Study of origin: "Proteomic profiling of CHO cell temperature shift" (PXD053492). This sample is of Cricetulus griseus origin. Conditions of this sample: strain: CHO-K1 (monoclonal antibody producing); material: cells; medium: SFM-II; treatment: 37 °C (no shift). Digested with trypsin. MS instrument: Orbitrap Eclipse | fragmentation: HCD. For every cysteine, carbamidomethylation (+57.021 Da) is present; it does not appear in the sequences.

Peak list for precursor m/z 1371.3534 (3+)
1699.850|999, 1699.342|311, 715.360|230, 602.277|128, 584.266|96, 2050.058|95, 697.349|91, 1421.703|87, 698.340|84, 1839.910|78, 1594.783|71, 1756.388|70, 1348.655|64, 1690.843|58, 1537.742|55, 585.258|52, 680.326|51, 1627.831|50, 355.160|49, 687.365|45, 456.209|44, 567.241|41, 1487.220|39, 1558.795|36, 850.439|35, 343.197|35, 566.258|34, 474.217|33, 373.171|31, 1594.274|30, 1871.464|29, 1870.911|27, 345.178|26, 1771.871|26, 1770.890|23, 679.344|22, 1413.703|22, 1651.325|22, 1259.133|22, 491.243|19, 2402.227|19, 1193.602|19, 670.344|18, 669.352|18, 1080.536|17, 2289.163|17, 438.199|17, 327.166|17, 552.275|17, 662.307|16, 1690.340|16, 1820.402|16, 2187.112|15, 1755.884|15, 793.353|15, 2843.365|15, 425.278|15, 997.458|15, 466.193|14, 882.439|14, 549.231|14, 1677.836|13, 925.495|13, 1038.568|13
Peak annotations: y4 = 552.28 | y7 +GQI = 850.44 | y9 +TE = 1080.54 | y10 +I = 1193.60 | y12 +GY = 1413.70 | y14 +LT = 1627.83 | y16 +PD = 1839.91 | y18 +PI = 2050.06 | y19 +H = 2187.11 | y25^2 = 1421.70 | y26^2 +M = 1487.22 | y27^2 +T = 1537.74 | y28^2 +L = 1594.27 | y30^2 +PI = 1699.34 | y31^2 +I = 1755.88 | b4 = 373.17 | b5 +T = 474.22 | b6 +Q = 602.28 | b7 +I = 715.36 | b9 +PI = 925.50 | b10 +L = 1038.57 | y30-H2O^2 = 1690.34 | y30-NH3^2 = 1690.84 | b4-H2O = 355.16 | b5-H2O = 456.21 | b6-H2O = 584.27 | b6-NH3 = 585.26 | b7-H2O = 697.35 | b7-NH3 = 698.34 | b29-NH3^2 = 1558.80 | b31-H2O^2 = 1651.33 | b33-H2O^2 = 1771.87 | a4 = 345.18 | a7 = 687.37 | internal ITQ = 343.20 | internal PILT = 425.28 | y28^2 isotope = 1594.78 | y30^2 isotope = 1699.85
Leading candidate: N[+0.9840]GSITQIPILTMPNDDITHPIPDLTGYITEGQIYVDR
Chance of being right: 90%
Formula: C182H287N45O61S; Explained intensity: 83%; Precursor neutral mass: 4111.038 Da